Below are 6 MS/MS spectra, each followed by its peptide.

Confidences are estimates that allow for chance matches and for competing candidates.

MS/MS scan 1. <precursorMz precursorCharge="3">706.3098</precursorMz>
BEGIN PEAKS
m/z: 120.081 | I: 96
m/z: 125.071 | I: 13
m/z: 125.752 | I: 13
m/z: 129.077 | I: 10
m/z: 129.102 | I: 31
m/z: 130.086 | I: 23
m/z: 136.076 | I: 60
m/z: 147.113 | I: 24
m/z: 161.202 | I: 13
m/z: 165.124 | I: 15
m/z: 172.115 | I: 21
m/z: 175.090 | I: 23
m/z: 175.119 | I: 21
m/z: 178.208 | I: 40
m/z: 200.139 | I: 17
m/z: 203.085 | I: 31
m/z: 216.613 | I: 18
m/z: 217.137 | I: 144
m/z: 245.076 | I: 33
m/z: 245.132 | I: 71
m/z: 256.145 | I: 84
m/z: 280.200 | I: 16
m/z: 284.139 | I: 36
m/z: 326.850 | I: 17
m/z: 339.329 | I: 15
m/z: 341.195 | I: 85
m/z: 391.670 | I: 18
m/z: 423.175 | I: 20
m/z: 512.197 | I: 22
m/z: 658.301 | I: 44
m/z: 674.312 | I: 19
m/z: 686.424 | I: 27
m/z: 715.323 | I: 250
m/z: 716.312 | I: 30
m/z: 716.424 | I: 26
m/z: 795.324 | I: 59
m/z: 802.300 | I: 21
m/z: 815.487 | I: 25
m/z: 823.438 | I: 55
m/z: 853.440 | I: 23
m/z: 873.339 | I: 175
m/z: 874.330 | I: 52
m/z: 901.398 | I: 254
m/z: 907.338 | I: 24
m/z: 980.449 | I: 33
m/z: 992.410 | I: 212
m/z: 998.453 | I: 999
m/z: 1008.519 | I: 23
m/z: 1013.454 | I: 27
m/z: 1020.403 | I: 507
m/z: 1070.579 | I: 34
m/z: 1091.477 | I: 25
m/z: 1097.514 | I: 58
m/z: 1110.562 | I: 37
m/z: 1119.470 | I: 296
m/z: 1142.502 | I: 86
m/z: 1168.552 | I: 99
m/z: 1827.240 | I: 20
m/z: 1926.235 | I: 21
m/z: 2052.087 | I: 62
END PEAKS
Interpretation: LC[+57.0215]SSHGC[+57.0215]AFVPWGGMEHGK
Confidence: 0.99
Competing matches: none close
Intensity explained: 70% | Residues the ladder does not order: L1-C7, G14-E16, H17-G18
Peaks accounted for:
BEGIN PEAKS
m/z: 120.081 | I: 96 <immonium F>
m/z: 125.071 | I: 13 <?>
m/z: 125.752 | I: 13 <?>
m/z: 129.077 | I: 10 <?>
m/z: 129.102 | I: 31 <y1-H2O>
m/z: 130.086 | I: 23 <y1-NH3>
m/z: 136.076 | I: 60 <?>
m/z: 147.113 | I: 24 <y1>
m/z: 161.202 | I: 13 <?>
m/z: 165.124 | I: 15 <?>
m/z: 172.115 | I: 21 <?>
m/z: 175.090 | I: 23 <?>
m/z: 175.119 | I: 21 <?>
m/z: 178.208 | I: 40 <?>
m/z: 200.139 | I: 17 <?>
m/z: 203.085 | I: 31 <?>
m/z: 216.613 | I: 18 <?>
m/z: 217.137 | I: 144 <?>
m/z: 245.076 | I: 33 <?>
m/z: 245.132 | I: 71 <?>
m/z: 256.145 | I: 84 <internal-PW-CO>
m/z: 280.200 | I: 16 <?>
m/z: 284.139 | I: 36 <internal-PW>
m/z: 326.850 | I: 17 <?>
m/z: 339.329 | I: 15 <?>
m/z: 341.195 | I: 85 <y3>
m/z: 391.670 | I: 18 <?>
m/z: 423.175 | I: 20 <?>
m/z: 512.197 | I: 22 <?>
m/z: 658.301 | I: 44 <y6>
m/z: 674.312 | I: 19 <?>
m/z: 686.424 | I: 27 <?>
m/z: 715.323 | I: 250 <y7>
m/z: 716.312 | I: 30 <?>
m/z: 716.424 | I: 26 <?>
m/z: 795.324 | I: 59 <?>
m/z: 802.300 | I: 21 <b7>
m/z: 815.487 | I: 25 <?>
m/z: 823.438 | I: 55 <?>
m/z: 853.440 | I: 23 <?>
m/z: 873.339 | I: 175 <b8>
m/z: 874.330 | I: 52 <?>
m/z: 901.398 | I: 254 <y8>
m/z: 907.338 | I: 24 <?>
m/z: 980.449 | I: 33 <y9-H2O>
m/z: 992.410 | I: 212 <a9>
m/z: 998.453 | I: 999 <y9>
m/z: 1008.519 | I: 23 <?>
m/z: 1013.454 | I: 27 <?>
m/z: 1020.403 | I: 507 <b9>
m/z: 1070.579 | I: 34 <?>
m/z: 1091.477 | I: 25 <a10>
m/z: 1097.514 | I: 58 <y10>
m/z: 1110.562 | I: 37 <?>
m/z: 1119.470 | I: 296 <b10>
m/z: 1142.502 | I: 86 <?>
m/z: 1168.552 | I: 99 <?>
m/z: 1827.240 | I: 20 <?>
m/z: 1926.235 | I: 21 <?>
m/z: 2052.087 | I: 62 <?>
END PEAKS

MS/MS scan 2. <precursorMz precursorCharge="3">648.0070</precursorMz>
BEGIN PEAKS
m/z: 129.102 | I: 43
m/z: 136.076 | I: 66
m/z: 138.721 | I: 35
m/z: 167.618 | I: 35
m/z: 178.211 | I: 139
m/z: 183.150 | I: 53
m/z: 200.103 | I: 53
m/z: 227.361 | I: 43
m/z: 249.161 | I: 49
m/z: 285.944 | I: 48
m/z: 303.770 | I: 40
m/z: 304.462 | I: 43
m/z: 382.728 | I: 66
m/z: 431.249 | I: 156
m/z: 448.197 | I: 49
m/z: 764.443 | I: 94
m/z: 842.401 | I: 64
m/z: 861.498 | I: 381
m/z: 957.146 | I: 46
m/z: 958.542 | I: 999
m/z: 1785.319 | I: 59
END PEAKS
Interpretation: AQWWAGAAAAPPPPQLGPR
Confidence: 0.90
Competing matches: none close
Intensity explained: 71% | Residues the ladder does not order: A1-Q2, W3-A8, P13-R19
Peaks accounted for:
BEGIN PEAKS
m/z: 129.102 | I: 43 <?>
m/z: 136.076 | I: 66 <?>
m/z: 138.721 | I: 35 <?>
m/z: 167.618 | I: 35 <?>
m/z: 178.211 | I: 139 <?>
m/z: 183.150 | I: 53 <?>
m/z: 200.103 | I: 53 <b2>
m/z: 227.361 | I: 43 <?>
m/z: 249.161 | I: 49 <?>
m/z: 285.944 | I: 48 <?>
m/z: 303.770 | I: 40 <?>
m/z: 304.462 | I: 43 <?>
m/z: 382.728 | I: 66 <y7^2+>
m/z: 431.249 | I: 156 <y8^2+>
m/z: 448.197 | I: 49 <?>
m/z: 764.443 | I: 94 <y7>
m/z: 842.401 | I: 64 <b8>
m/z: 861.498 | I: 381 <y8>
m/z: 957.146 | I: 46 <?>
m/z: 958.542 | I: 999 <y9>
m/z: 1785.319 | I: 59 <?>
END PEAKS

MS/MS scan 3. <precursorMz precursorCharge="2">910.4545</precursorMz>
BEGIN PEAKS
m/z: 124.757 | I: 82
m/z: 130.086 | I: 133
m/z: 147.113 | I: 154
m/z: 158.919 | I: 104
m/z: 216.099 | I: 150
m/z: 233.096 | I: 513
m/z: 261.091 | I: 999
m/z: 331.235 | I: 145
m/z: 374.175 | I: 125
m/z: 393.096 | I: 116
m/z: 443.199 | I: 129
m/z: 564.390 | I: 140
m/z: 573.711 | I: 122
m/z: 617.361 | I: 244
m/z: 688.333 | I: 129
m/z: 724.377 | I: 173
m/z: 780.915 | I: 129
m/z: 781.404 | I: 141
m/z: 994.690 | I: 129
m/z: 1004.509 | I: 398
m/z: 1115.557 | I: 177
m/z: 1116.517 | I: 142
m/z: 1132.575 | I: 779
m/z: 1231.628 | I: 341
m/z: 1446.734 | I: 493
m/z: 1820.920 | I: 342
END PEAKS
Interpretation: EMISQVQSHYTGQAIK
Confidence: 0.99
Competing matches: none close
Intensity explained: 70% | Residues the ladder does not order: E1-M2, S4-V6, S8-Y10, T11-Q13, A14-I15
Peaks accounted for:
BEGIN PEAKS
m/z: 124.757 | I: 82 <?>
m/z: 130.086 | I: 133 <y1-NH3>
m/z: 147.113 | I: 154 <y1>
m/z: 158.919 | I: 104 <?>
m/z: 216.099 | I: 150 <internal-SQ>
m/z: 233.096 | I: 513 <a2>
m/z: 261.091 | I: 999 <b2>
m/z: 331.235 | I: 145 <y3>
m/z: 374.175 | I: 125 <b3>
m/z: 393.096 | I: 116 <?>
m/z: 443.199 | I: 129 <b4-H2O>
m/z: 564.390 | I: 140 <?>
m/z: 573.711 | I: 122 <?>
m/z: 617.361 | I: 244 <y6>
m/z: 688.333 | I: 129 <b6>
m/z: 724.377 | I: 173 <?>
m/z: 780.915 | I: 129 <?>
m/z: 781.404 | I: 141 <?>
m/z: 994.690 | I: 129 <?>
m/z: 1004.509 | I: 398 <y9>
m/z: 1115.557 | I: 177 <y10-NH3>
m/z: 1116.517 | I: 142 <?>
m/z: 1132.575 | I: 779 <y10>
m/z: 1231.628 | I: 341 <?>
m/z: 1446.734 | I: 493 <y13>
m/z: 1820.920 | I: 342 <?>
END PEAKS

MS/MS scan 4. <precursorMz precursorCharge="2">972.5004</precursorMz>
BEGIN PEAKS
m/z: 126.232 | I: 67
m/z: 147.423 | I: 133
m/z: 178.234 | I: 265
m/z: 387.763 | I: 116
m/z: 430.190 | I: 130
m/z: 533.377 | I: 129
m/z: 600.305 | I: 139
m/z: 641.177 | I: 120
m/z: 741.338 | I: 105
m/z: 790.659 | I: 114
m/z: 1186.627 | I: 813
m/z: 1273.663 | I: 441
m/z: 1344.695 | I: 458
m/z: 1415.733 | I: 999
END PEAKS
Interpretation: AADTAVAASPEETLESLLR
Confidence: 0.90
Competing matches: none close
Intensity explained: 71% | Residues the ladder does not order: A1-A5, P10-R19
Peaks accounted for:
BEGIN PEAKS
m/z: 126.232 | I: 67 <?>
m/z: 147.423 | I: 133 <?>
m/z: 178.234 | I: 265 <?>
m/z: 387.763 | I: 116 <?>
m/z: 430.190 | I: 130 <b5>
m/z: 533.377 | I: 129 <?>
m/z: 600.305 | I: 139 <?>
m/z: 641.177 | I: 120 <?>
m/z: 741.338 | I: 105 <?>
m/z: 790.659 | I: 114 <?>
m/z: 1186.627 | I: 813 <y10>
m/z: 1273.663 | I: 441 <y11>
m/z: 1344.695 | I: 458 <y12>
m/z: 1415.733 | I: 999 <y13>
END PEAKS

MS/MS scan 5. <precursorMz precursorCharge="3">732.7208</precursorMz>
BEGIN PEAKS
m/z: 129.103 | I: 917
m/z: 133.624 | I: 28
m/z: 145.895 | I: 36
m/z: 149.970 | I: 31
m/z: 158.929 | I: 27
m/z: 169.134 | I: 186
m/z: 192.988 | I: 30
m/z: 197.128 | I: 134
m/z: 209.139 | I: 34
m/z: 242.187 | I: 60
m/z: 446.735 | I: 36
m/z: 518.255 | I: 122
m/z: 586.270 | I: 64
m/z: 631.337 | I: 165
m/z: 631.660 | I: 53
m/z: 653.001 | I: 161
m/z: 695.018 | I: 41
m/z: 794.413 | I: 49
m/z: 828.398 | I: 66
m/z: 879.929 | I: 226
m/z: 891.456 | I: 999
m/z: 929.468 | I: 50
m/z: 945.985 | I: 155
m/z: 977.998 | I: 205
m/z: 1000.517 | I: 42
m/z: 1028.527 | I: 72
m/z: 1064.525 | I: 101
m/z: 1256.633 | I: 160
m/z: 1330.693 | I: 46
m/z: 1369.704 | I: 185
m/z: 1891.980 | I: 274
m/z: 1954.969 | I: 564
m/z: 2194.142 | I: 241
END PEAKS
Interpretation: IKPVM[+15.9949]NQIEVHPYLNQEK
Confidence: 0.99
Competing matches: none close
Intensity explained: 75% | Residues the ladder does not order: I1-K2, M5-Q7, E9-V10, N15-K18
Peaks accounted for:
BEGIN PEAKS
m/z: 129.103 | I: 917 <y1-H2O>
m/z: 133.624 | I: 28 <?>
m/z: 145.895 | I: 36 <?>
m/z: 149.970 | I: 31 <?>
m/z: 158.929 | I: 27 <?>
m/z: 169.134 | I: 186 <internal-PV-CO>
m/z: 192.988 | I: 30 <?>
m/z: 197.128 | I: 134 <internal-PV>
m/z: 209.139 | I: 34 <?>
m/z: 242.187 | I: 60 <b2>
m/z: 446.735 | I: 36 <?>
m/z: 518.255 | I: 122 <y4>
m/z: 586.270 | I: 64 <internal-PVM[+15.9949]NQ>
m/z: 631.337 | I: 165 <y5>
m/z: 631.660 | I: 53 <?>
m/z: 653.001 | I: 161 <?>
m/z: 695.018 | I: 41 <?>
m/z: 794.413 | I: 49 <y6>
m/z: 828.398 | I: 66 <?>
m/z: 879.929 | I: 226 <y14^2+>
m/z: 891.456 | I: 999 <y7>
m/z: 929.468 | I: 50 <y15^2+>
m/z: 945.985 | I: 155 <?>
m/z: 977.998 | I: 205 <y16^2+>
m/z: 1000.517 | I: 42 <?>
m/z: 1028.527 | I: 72 <y8>
m/z: 1064.525 | I: 101 <?>
m/z: 1256.633 | I: 160 <y10>
m/z: 1330.693 | I: 46 <?>
m/z: 1369.704 | I: 185 <y11>
m/z: 1891.980 | I: 274 <?>
m/z: 1954.969 | I: 564 <y16>
m/z: 2194.142 | I: 241 <?>
END PEAKS

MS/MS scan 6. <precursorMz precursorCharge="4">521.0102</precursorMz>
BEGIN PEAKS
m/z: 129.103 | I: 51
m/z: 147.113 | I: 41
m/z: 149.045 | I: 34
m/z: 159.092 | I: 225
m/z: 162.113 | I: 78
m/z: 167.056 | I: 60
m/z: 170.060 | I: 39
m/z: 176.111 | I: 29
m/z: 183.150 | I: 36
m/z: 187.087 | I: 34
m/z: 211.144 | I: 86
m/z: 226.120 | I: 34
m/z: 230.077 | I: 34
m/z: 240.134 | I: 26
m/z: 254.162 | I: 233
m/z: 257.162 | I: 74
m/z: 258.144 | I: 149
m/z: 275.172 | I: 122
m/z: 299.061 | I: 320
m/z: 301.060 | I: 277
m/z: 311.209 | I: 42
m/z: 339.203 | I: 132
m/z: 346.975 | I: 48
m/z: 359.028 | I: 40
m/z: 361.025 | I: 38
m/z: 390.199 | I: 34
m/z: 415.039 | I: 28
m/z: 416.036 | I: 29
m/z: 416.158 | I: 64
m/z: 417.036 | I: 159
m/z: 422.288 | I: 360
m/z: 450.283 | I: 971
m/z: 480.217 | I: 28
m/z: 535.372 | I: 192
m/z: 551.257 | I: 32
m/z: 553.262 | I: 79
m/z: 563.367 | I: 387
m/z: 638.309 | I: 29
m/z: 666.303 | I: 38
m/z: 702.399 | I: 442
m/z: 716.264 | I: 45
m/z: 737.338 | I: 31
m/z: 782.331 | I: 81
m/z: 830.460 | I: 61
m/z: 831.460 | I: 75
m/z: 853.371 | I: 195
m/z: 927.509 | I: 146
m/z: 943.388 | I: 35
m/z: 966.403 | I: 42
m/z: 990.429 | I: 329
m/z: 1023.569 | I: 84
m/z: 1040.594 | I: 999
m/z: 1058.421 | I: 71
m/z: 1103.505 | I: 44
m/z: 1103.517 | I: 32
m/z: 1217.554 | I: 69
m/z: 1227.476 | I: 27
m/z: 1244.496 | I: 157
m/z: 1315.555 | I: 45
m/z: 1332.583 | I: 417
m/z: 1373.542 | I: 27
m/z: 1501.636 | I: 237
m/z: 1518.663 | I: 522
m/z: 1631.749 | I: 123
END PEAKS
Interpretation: RPPVIWDNLHANDYDQK
Confidence: 0.99
Competing matches: none close
Intensity explained: 57% | Residues the ladder does not order: R1-P2, N12-D13
Peaks accounted for:
BEGIN PEAKS
m/z: 129.103 | I: 51 <y1-H2O>
m/z: 147.113 | I: 41 <y1>
m/z: 149.045 | I: 34 <?>
m/z: 159.092 | I: 225 <immonium W>
m/z: 162.113 | I: 78 <?>
m/z: 167.056 | I: 60 <?>
m/z: 170.060 | I: 39 <?>
m/z: 176.111 | I: 29 <b3^2+>
m/z: 183.150 | I: 36 <?>
m/z: 187.087 | I: 34 <y3-NH3^2+>
m/z: 211.144 | I: 86 <?>
m/z: 226.120 | I: 34 <?>
m/z: 230.077 | I: 34 <internal-DN>
m/z: 240.134 | I: 26 <?>
m/z: 254.162 | I: 233 <b2>
m/z: 257.162 | I: 74 <y2-H2O>
m/z: 258.144 | I: 149 <y2-NH3>
m/z: 275.172 | I: 122 <y2>
m/z: 299.061 | I: 320 <?>
m/z: 301.060 | I: 277 <?>
m/z: 311.209 | I: 42 <?>
m/z: 339.203 | I: 132 <?>
m/z: 346.975 | I: 48 <?>
m/z: 359.028 | I: 40 <?>
m/z: 361.025 | I: 38 <?>
m/z: 390.199 | I: 34 <y3>
m/z: 415.039 | I: 28 <?>
m/z: 416.036 | I: 29 <?>
m/z: 416.158 | I: 64 <internal-WDN>
m/z: 417.036 | I: 159 <?>
m/z: 422.288 | I: 360 <a4>
m/z: 450.283 | I: 971 <b4>
m/z: 480.217 | I: 28 <?>
m/z: 535.372 | I: 192 <a5>
m/z: 551.257 | I: 32 <?>
m/z: 553.262 | I: 79 <y4>
m/z: 563.367 | I: 387 <b5>
m/z: 638.309 | I: 29 <?>
m/z: 666.303 | I: 38 <?>
m/z: 702.399 | I: 442 <?>
m/z: 716.264 | I: 45 <?>
m/z: 737.338 | I: 31 <?>
m/z: 782.331 | I: 81 <y6>
m/z: 830.460 | I: 61 <?>
m/z: 831.460 | I: 75 <?>
m/z: 853.371 | I: 195 <y7>
m/z: 927.509 | I: 146 <?>
m/z: 943.388 | I: 35 <?>
m/z: 966.403 | I: 42 <?>
m/z: 990.429 | I: 329 <y8>
m/z: 1023.569 | I: 84 <?>
m/z: 1040.594 | I: 999 <?>
m/z: 1058.421 | I: 71 <?>
m/z: 1103.505 | I: 44 <?>
m/z: 1103.517 | I: 32 <y9>
m/z: 1217.554 | I: 69 <y10>
m/z: 1227.476 | I: 27 <?>
m/z: 1244.496 | I: 157 <?>
m/z: 1315.555 | I: 45 <y11-NH3>
m/z: 1332.583 | I: 417 <y11>
m/z: 1373.542 | I: 27 <?>
m/z: 1501.636 | I: 237 <y12-NH3>
m/z: 1518.663 | I: 522 <y12>
m/z: 1631.749 | I: 123 <y13>
END PEAKS

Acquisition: Species listed for the study: Spodoptera frugiperda and Trichoplusia ni. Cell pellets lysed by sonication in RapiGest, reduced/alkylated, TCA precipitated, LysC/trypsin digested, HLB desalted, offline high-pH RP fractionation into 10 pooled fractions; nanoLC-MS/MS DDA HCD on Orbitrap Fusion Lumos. Protein cleavage by trypsin. Where isotope peaks gave a fragment's charge, it was converted to its singly charged m/z.